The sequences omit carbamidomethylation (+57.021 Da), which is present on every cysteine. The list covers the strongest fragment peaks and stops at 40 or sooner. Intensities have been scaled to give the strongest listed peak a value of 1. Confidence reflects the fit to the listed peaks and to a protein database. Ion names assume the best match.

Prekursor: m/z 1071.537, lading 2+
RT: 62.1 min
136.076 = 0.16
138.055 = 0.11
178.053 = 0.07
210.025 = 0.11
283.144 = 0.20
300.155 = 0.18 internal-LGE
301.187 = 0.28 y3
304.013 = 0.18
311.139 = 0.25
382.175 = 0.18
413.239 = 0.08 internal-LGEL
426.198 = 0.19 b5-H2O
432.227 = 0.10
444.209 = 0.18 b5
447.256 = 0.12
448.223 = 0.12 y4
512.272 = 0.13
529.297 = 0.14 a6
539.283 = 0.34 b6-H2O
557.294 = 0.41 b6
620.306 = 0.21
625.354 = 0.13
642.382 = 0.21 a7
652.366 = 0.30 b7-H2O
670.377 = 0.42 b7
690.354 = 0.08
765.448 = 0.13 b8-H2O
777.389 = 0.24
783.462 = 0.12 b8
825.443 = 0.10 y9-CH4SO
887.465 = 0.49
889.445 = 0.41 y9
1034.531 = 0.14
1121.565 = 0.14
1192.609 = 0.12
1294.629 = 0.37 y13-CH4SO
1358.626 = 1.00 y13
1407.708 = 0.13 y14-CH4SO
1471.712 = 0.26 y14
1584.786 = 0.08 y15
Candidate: SGLGELILPENEPGSSIM(ox)PGK picked at isotope +1
Confidence in the match: probable
Protein: Fumarate hydratase, mitochondrial (FH, P07954); Taxon: Homo sapiens; Neutral mass: 2141.059 Da (M+1 peak); Residues the ladder does not order: S1-E5, P9-E12, P13-I17, P19-K21

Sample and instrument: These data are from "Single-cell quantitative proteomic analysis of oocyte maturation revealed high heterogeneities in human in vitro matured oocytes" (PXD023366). Organism: Homo sapiens. Experimental condition: material: oocyte (single cell); time: metaphase II; treatment: in vivo maturation. The protease used was trypsin. Precursors were fragmented using HCD; instrument: Q Exactive HF.